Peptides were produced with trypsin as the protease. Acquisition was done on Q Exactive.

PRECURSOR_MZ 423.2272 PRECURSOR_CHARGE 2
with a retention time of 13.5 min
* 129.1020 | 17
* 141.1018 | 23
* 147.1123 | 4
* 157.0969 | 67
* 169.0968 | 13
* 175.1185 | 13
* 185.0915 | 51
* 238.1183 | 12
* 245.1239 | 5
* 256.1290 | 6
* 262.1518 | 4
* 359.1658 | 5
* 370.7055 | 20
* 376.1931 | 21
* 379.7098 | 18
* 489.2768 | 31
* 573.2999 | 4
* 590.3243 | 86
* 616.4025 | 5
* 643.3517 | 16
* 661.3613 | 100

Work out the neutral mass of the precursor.
Taking the proton mass 1.00728 off the m/z and then multiplying by 2 gives 844.440 Da.

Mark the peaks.
175.1185 y1 +R, 262.1518 y2 +S, 376.1931 y3 +N, 489.2768 y4 +L, 590.3243 y5 +T, 661.3613 y6 +A, 379.7098 y7 2+ +P, 185.0915 b2 +SP, 256.1290 b3 +A, 245.1239 y2-NH3, 359.1658 y3-NH3, 573.2999 y5-NH3, 643.3517 y6-H2O, 370.7055 y7-H2O 2+, 238.1183 b3-H2O, 157.0969 a2, 141.1018 internal PA-CO, 169.0968 internal PA

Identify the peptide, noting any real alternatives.
SPATLNSR
Confidence: 0.99

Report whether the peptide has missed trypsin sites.
No, none.

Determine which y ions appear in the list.
y1, y2, y3, y4, y5, y6 and y7.